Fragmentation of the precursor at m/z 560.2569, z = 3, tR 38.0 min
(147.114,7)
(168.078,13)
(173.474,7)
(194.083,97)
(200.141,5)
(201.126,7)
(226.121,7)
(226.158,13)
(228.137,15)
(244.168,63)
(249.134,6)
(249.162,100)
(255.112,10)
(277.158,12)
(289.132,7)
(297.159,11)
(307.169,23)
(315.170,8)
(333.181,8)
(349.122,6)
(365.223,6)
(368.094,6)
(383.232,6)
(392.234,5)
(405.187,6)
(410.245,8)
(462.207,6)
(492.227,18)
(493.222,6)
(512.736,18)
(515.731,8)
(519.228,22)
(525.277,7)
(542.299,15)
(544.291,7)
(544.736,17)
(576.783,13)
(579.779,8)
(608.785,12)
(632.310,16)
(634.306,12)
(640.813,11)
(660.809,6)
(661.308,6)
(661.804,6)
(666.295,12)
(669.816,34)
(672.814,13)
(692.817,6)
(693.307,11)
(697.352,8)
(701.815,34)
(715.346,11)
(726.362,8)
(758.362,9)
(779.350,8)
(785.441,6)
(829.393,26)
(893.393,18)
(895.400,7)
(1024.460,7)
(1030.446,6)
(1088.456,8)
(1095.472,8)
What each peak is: 249.162 = a2+, 244.168 = y2+, 701.815 = y12++, 669.816 = y12-CH4SO++, 829.393 = y8-CH4SO+, 519.228 = y5+, 893.393 = y8+, 632.310 = y6+, 228.137 = int(LGG), 576.783 = y10-CH4SO++, 226.158 = y2-H2O+, 277.158 = b2+, 608.785 = y10++, 666.295 = y11++, 693.307 = y12-NH3++, 758.362 = y13++, 515.731 = y9++, 779.350 = y7+, 726.362 = y13-CH4SO++, 147.114 = y1+, 692.817 = y12-H2O++, 405.187 = y3+, 1030.446 = y9+, 462.207 = y4+
Candidate sequences:
1) YIADK(cm)HNM(ox)LGGC(cm)PK | favoured, 70%
Measured neutral mass: 1677.749 Da

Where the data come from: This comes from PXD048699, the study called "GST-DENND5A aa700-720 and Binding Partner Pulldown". The sample analysed here came from Rattus norvegicus. The enzyme used for digestion was trypsin. Note that the instrument was Orbitrap Fusion.